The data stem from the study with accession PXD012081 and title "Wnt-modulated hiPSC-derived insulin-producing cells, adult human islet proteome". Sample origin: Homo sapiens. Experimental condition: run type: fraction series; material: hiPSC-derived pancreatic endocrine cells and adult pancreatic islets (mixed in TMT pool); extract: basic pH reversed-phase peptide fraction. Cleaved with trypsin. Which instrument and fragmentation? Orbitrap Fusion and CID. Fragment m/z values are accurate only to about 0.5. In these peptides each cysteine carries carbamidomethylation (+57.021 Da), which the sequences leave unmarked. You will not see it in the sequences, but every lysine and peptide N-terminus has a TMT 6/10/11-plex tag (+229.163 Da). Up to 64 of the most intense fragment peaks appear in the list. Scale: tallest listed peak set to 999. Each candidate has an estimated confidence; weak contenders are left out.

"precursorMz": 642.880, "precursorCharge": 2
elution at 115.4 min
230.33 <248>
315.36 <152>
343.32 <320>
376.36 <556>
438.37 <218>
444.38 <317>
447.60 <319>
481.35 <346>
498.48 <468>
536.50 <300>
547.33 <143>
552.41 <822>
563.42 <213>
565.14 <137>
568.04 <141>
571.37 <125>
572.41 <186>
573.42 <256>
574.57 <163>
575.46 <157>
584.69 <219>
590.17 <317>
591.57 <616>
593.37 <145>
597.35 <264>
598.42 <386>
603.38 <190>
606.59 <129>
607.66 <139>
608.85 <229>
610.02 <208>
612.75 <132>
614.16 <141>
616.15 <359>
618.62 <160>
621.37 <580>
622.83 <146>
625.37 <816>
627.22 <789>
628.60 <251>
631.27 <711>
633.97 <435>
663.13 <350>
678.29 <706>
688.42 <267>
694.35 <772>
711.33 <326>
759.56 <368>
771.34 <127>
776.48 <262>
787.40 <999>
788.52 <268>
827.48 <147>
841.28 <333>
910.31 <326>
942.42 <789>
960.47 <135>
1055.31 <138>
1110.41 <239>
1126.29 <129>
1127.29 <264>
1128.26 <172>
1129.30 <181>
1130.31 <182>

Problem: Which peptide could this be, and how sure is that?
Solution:
1. LTFPVPPER: 0.99

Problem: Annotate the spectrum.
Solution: 787.40 b5, 942.42 y8, 694.35 y6, 591.57 b3, 498.48 y4, 633.97 precursor-H2O(2+), 841.28 y7, 343.32 b1, 444.38 b2, 788.52 b5 M+1, 688.42 b4, 597.35 y5, 573.42 b3-H2O, 563.42 a3, 315.36 a1

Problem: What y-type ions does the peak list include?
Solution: y4, y5, y6, y7 and y8.

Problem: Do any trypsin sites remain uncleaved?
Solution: Missed sites: 0.